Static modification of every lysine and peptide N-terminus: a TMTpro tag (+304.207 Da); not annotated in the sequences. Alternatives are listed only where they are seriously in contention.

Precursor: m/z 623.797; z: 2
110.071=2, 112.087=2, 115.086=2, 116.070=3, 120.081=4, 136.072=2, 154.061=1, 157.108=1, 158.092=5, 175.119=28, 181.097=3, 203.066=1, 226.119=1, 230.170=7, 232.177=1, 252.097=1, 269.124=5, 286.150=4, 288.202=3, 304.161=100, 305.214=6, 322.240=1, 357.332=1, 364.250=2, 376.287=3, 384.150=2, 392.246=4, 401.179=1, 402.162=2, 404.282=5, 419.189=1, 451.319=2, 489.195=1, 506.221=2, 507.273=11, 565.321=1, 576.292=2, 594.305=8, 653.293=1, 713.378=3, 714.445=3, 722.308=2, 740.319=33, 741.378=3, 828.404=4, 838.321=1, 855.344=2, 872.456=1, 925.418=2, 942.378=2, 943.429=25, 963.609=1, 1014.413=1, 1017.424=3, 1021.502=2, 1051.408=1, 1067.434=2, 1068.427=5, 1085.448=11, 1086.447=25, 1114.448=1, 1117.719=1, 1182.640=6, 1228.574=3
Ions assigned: 112.09: imm. R-17, 120.08: imm. F, 157.11: y1-18, 158.09: y1-17, 175.12: y1, 203.07: int N[+0.9840]S, 286.15: y2-18, 304.16: y2, 305.21: whole tag, 364.25: a1, 392.25: b1, 401.18: y3-18, 402.16: y3-17, 419.19: y3, 489.20: y4-17, 506.22: y4, 507.27: b2, 576.29: b3-18, 594.31: b3, 653.29: y5, 713.38: a4, 722.31: y6-18, 740.32: y6, 741.38: b4, 828.40: b5, 838.32: y7-17, 855.34: y7, 925.42: b6-18, 943.43: b6
Potential peptides:
1. SN[+0.9840]SFSDER: 99%
Modified residues: deamidation on N2
Calculated monoisotopic mass: 1245.5798 Da
Matched intensity: 69%
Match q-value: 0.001
Protein match: AHNAK nucleoprotein (Ahnak, E9Q616)
Precursor neutral mass: 1245.579 Da

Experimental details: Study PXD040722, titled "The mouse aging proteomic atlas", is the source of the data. The sample was taken from Mus musculus. enzyme=trypsin. For these measurements the instrument was Orbitrap Fusion Lumos.